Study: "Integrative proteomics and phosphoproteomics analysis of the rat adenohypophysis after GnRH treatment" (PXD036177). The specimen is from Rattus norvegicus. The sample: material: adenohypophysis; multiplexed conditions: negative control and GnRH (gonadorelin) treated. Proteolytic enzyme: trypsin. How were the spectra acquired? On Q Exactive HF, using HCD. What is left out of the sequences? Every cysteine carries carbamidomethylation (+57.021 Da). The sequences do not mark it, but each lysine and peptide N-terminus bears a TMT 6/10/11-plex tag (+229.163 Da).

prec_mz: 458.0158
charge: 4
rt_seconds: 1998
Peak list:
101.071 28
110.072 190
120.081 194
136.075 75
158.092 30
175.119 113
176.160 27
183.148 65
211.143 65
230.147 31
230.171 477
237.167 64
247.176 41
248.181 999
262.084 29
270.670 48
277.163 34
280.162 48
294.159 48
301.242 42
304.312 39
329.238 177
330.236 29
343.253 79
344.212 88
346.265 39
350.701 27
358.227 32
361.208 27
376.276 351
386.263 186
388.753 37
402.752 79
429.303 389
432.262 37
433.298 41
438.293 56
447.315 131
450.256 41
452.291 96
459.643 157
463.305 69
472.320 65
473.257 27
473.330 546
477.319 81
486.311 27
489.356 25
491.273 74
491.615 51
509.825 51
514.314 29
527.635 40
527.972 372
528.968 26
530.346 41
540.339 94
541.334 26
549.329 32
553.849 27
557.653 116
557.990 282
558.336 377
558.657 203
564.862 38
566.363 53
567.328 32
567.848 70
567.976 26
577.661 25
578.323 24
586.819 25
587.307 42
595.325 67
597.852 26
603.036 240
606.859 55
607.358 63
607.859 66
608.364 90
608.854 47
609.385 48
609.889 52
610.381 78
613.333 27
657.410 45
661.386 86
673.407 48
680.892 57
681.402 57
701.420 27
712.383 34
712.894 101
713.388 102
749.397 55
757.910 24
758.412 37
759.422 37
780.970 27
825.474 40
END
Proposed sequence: VQTVPLTCNNPK
Probability: 0.98
PTMs: only the fixed ones | Elemental formula: C74[13C]8H139N19[15N]2O23S | Matched intensity: 28% | Bond coverage: 6 of 11 | Precursor neutral mass: 1828.034 Da
Identified fragments: 376.276 y1, 473.330 y2, 237.167 y2^2+, 701.420 y4, 586.819 y8^2+, 329.238 b1, 558.336 b3, 657.410 b4, 540.339 b3-18, 301.242 a1, 429.303 a2, 530.346 a3, 101.071 imm Q, 230.171 intact tag